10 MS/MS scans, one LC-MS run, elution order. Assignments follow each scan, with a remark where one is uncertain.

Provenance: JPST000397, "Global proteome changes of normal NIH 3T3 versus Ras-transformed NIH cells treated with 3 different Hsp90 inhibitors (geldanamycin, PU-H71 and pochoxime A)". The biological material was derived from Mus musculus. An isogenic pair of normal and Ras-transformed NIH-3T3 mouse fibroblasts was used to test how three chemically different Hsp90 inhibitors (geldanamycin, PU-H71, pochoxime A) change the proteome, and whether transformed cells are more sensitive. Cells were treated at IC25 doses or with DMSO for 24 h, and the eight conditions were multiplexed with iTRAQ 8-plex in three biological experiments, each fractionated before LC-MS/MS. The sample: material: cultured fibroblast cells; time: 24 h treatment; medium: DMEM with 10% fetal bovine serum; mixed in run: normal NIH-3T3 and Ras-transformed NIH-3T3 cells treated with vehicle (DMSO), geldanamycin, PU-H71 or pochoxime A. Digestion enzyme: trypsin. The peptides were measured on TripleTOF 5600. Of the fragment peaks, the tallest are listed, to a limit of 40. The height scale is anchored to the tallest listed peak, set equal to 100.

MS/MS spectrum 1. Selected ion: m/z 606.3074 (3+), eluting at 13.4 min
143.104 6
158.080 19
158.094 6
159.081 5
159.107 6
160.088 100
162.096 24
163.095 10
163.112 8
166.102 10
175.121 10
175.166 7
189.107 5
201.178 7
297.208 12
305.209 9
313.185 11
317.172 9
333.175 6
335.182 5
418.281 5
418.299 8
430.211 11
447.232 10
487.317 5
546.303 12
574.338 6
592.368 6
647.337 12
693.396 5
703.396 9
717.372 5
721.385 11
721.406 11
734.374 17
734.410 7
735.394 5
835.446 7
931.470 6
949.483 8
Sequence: [iTRAQ8plex]-LSSEM[Oxidation]NTSTVNSAR (confidence 0.90)
Taxon: Mus musculus; Residues the ladder does not order: N11-A13
Fragment matches: 158.094: y1-NH3 | 175.121: y1 | 418.299: b1 | 430.211: y4-NH3 | 447.232: y4 | 487.317: b2-H2O | 546.303: y5 | 592.368: b3 | 647.337: y6 | 703.396: b4-H2O | 721.406: b4 | 734.374: y7 | 835.446: y8 | 931.470: y9-H2O | 949.483: y9

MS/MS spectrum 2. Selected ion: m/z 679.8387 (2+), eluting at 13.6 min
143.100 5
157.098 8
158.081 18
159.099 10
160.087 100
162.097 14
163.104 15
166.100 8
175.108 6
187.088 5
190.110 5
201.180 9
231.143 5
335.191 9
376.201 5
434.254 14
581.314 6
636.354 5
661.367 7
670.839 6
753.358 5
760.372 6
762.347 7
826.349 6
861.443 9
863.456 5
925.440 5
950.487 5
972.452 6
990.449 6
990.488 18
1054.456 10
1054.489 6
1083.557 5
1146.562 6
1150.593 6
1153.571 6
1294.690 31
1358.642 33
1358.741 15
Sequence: [iTRAQ8plex]-EVQASMM[Oxidation]SR (confidence 0.75); or [iTRAQ8plex]-EVQASM[Oxidation]MSR (confidence 0.15)
Taxon: Mus musculus
Fragment matches, taking the likeliest candidate: 434.254: b1 | 670.839: precursor-H2O²⁺ | 826.349: y7 | 925.440: y8 | 950.487: b6

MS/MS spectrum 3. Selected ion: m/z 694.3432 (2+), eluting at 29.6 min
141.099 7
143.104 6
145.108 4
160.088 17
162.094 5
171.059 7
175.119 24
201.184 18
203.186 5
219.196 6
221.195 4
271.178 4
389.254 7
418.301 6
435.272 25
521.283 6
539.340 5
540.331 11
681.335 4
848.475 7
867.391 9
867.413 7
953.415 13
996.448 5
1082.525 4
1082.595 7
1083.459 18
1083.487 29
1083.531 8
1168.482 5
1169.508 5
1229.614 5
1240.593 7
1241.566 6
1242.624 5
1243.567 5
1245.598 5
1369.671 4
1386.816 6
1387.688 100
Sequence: [iTRAQ8plex]-SEGEMDFLR (confidence 0.99)
Taxon: Mus musculus; Residues the ladder does not order: G3-E4, M5-D6, F7-L8
Fragment matches: 175.119: y1 | 271.178: y2-NH3 | 435.272: y3 | 521.283: b2 | 681.335: y5 | 867.413: y7 | 953.415: b6 | 996.448: y8 | 1387.688: precursor

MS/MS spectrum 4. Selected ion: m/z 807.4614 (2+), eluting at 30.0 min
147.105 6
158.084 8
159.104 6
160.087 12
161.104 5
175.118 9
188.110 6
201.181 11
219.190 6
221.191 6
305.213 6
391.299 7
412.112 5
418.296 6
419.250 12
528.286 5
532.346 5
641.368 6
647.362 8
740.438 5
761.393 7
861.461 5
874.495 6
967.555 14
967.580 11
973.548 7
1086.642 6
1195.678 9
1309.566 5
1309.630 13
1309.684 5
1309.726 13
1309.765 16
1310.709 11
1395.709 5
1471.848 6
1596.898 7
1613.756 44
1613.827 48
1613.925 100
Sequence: [iTRAQ8plex]-NLDNIVLQQPR (confidence 0.99)
Taxon: Mus musculus; Residues the ladder does not order: N4-I5, Q8-P10
Fragment matches: 175.118: y1 | 305.213: cleaved tag | 419.250: b1 | 528.286: y4 | 532.346: b2 | 641.368: y5 | 647.362: b3 | 740.438: y6 | 874.495: b5 | 967.580: y8 | 973.548: b6 | 1086.642: b7 | 1195.678: y10 | 1613.925: precursor

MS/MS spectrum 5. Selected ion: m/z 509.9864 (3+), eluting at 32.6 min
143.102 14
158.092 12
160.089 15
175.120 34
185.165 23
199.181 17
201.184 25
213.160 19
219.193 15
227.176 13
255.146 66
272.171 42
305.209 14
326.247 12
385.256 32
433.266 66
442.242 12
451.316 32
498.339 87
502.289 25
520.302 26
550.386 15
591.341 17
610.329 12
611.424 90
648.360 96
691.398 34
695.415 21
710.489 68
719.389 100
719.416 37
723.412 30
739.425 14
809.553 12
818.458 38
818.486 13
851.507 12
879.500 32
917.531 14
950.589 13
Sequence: [iTRAQ8plex]-QSAGAVVIILPR (confidence 0.99)
Taxon: Mus musculus; Residues the ladder does not order: none
Fragment matches: 158.092: y1-NH3 | 175.120: y1 | 185.165: int. VI-CO | 199.181: int. II-CO | 213.160: int. VI | 227.176: int. II | 255.146: y2-NH3 | 272.171: y2 | 385.256: y3 | 433.266: b1 | 498.339: y4 | 502.289: b2-H2O | 520.302: b2 | 591.341: b3 | 611.424: y5 | 648.360: b4 | 691.398: a5 | 710.489: y6 | 719.389: b5 | 809.553: y7 | 818.458: b6 | 917.531: b7

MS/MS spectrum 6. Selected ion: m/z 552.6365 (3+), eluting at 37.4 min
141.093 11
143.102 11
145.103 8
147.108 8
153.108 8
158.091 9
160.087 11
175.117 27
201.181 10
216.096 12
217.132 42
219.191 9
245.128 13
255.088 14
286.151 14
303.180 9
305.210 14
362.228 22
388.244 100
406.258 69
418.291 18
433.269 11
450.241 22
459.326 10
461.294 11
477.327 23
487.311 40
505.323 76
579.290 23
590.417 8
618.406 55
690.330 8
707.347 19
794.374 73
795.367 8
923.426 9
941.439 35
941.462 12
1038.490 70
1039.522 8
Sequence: [iTRAQ8plex]-TVLPFSQEFQR (confidence 0.99)
Taxon: Mus musculus; Residues the ladder does not order: none
Fragment matches: 158.091: y1-NH3 | 175.117: y1 | 216.096: int. SQ | 217.132: int. PF-CO | 245.128: int. PF | 286.151: y2-NH3 | 303.180: y2 | 305.210: cleaved tag | 406.258: b1 | 450.241: y3 | 477.327: a2 | 487.311: b2-H2O | 505.323: b2 | 579.290: y4 | 590.417: a3 | 618.406: b3 | 707.347: y5 | 794.374: y6 | 923.426: y7-H2O | 941.439: y7 | 1038.490: y8

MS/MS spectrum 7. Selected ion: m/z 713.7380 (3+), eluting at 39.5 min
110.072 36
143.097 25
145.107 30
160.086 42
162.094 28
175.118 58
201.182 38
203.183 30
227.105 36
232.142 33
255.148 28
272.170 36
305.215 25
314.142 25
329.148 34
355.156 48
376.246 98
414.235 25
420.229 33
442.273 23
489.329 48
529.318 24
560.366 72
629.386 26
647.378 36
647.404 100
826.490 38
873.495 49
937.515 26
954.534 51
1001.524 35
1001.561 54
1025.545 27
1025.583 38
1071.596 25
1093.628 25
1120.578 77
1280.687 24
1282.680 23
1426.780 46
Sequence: [iTRAQ8plex]-ALASPEQLAQLPSSGLPR (confidence 0.99)
Taxon: Mus musculus; Residues the ladder does not order: P5-E6, L11-S13, G15-L16
Fragment matches: 175.118: y1 | 255.148: y2-NH3 | 272.170: y2 | 376.246: b1 | 442.273: y4 | 489.329: b2 | 529.318: y5 | 560.366: b3 | 629.386: b4-H2O | 647.404: b4 | 826.490: y8 | 873.495: b6 | 937.515: y9-NH3 | 954.534: y9 | 1001.561: b7 | 1025.583: y10

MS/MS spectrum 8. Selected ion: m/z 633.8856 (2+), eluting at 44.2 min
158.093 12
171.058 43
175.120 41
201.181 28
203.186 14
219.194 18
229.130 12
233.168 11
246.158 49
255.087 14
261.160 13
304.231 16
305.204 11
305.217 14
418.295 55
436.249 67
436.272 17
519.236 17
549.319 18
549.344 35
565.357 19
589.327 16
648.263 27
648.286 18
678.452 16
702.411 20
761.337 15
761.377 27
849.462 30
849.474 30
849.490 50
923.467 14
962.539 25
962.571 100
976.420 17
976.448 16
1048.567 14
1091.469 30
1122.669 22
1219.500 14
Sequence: [iTRAQ8plex]-LFILTEAR (confidence 0.99)
Taxon: Mus musculus; Residues the ladder does not order: L4-E6
Fragment matches: 158.093: y1-NH3 | 175.120: y1 | 229.130: y2-NH3 | 246.158: y2 | 418.295: b1 | 565.357: b2 | 589.327: y5 | 678.452: b3 | 702.411: y6 | 849.490: y7

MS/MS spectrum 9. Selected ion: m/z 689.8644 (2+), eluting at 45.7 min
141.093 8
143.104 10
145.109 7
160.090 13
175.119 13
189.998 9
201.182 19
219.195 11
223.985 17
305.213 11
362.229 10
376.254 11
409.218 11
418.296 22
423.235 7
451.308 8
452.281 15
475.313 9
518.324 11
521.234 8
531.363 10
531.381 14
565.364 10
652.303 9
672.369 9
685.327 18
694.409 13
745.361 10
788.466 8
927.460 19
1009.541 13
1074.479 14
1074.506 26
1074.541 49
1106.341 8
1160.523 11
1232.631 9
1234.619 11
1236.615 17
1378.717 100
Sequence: [iTRAQ8plex]-FLEFEFSR (confidence 0.99)
Taxon: Mus musculus; Residues the ladder does not order: F4-E5, F6-S7
Fragment matches: 175.119: y1 | 305.213: cleaved tag | 409.218: y3 | 452.281: b1 | 521.234: y4-NH3 | 565.364: b2 | 685.327: y5 | 694.409: b3 | 927.460: y7

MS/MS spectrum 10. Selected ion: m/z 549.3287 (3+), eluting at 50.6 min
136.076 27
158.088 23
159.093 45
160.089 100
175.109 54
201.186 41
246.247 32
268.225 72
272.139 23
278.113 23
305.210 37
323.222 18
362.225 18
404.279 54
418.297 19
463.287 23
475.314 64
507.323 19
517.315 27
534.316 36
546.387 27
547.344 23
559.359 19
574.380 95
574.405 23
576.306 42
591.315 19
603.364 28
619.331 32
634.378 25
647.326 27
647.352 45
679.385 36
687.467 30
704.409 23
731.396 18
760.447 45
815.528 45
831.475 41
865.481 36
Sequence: [iTRAQ8plex]-VAVLQALASTVNR (confidence 0.99)
Taxon: Mus musculus; Residues the ladder does not order: A6-L7, S9-R13
Fragment matches: 272.139: y2-NH3 | 305.210: cleaved tag | 404.279: b1 | 475.314: b2 | 546.387: a3 | 574.380: b3 | 576.306: y5 | 647.352: y6 | 687.467: b4 | 815.528: b5 | 831.475: y8